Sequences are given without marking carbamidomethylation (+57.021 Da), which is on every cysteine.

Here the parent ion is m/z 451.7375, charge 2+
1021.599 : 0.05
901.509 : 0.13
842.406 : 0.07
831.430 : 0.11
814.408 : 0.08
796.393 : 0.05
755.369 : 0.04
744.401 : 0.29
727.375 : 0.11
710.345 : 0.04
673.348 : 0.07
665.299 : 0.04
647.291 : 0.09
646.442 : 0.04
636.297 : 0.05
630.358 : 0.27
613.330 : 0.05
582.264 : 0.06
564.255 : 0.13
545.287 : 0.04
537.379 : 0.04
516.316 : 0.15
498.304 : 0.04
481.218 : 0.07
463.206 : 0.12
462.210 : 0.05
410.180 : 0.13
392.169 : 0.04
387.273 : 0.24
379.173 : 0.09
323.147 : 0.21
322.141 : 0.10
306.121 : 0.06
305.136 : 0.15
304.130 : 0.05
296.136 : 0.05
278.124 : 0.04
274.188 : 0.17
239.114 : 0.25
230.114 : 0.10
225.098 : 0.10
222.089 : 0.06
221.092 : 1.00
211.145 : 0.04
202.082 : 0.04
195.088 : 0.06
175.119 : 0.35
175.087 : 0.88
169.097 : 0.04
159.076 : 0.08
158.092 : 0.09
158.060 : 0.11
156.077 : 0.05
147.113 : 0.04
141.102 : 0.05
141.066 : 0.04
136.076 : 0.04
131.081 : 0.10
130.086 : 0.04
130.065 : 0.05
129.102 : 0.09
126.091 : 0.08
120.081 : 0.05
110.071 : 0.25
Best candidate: ASNNELVR (firm, 99%)
PTMs: none; Formula: C36H63N13O14; Theoretical neutral mass: 901.4617 Da; Error: -1.4 ppm; Intensity explained: 29%; Backbone bonds with an ion: 7 of 7; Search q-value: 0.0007; Protein's organism: Mus musculus; Precursor neutral mass: 901.460 Da; Specificity: one end was not made by the enzyme; Order taken from the database: none
Peaks accounted for: 175.119: y1, 274.188: y2, 387.273: y3, 516.316: y4, 630.358: y5, 744.401: y6, 831.430: y7, 159.076: b2, 158.092: y1-NH3, 498.304: y4-H2O, 613.330: y5-NH3, 727.375: y6-NH3, 814.408: y7-NH3, 141.066: b2-H2O, 710.345: b7-H2O, 131.081: a2

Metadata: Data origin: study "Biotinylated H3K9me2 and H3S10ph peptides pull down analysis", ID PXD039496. The analysed material came from Mus musculus. Sample details: strain: EGFP-SSC cell line; material: spermatogonial stem cell lysate; treatment: H3S10ph peptide bait; time: 48 h differentiation co-culture; extract: biotin-streptavidin peptide pull-down, on-bead digest. The protein sample was treated with trypsin for digestion. Tandem mass spectra were obtained on Orbitrap Fusion Lumos. The peak lists were processed by MaxQuant, which moves fragments of known charge to their 1+ m/z.